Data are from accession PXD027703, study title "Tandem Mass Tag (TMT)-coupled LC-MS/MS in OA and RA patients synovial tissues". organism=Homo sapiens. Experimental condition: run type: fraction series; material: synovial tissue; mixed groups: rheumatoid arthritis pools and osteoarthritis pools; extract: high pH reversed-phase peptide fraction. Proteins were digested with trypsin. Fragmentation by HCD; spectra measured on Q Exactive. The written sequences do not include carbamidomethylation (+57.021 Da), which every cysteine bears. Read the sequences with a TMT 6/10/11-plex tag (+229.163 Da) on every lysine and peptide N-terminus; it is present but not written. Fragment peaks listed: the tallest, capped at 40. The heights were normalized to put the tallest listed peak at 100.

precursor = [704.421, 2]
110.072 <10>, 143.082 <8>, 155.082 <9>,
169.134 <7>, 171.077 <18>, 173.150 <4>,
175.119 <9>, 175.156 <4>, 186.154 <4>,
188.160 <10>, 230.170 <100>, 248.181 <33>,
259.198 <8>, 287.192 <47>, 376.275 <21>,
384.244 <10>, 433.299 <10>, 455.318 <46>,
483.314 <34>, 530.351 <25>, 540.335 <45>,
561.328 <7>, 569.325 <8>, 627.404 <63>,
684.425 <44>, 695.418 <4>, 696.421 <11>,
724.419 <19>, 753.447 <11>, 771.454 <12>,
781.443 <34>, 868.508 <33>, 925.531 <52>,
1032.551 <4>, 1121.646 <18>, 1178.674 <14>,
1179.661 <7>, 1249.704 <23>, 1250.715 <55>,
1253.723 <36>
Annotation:
| m/z | ion |
|---|---|
| 376.275 | y1 |
| 433.299 | y2 |
| 530.351 | y3 |
| 627.404 | y4 |
| 684.425 | y5 |
| 771.454 | y6 |
| 868.508 | y7 |
| 925.531 | y8 |
| 1121.646 | y10 |
| 561.328 | y10^2 |
| 287.192 | b1 |
| 384.244 | b2 |
| 483.314 | b3 |
| 540.335 | b4 |
| 724.419 | b6 |
| 781.443 | b7 |
| 753.447 | y6-H2O |
| 259.198 | a1 |
| 455.318 | a3 |
| 696.421 | a6 |
| 695.418 | parent-H2O^2 |
| 155.082 | int GP |
| 230.170 | whole tag |
Candidate: GPVGPSGPPGK, probability 0.99
Elemental formula: C58[13C]8H108N14[15N]2O17
Theoretical neutral mass: 1406.8287 Da
Bond coverage: 10 of 10
Neutral mass: 1406.827 Da
Residues whose order the peaks leave open: none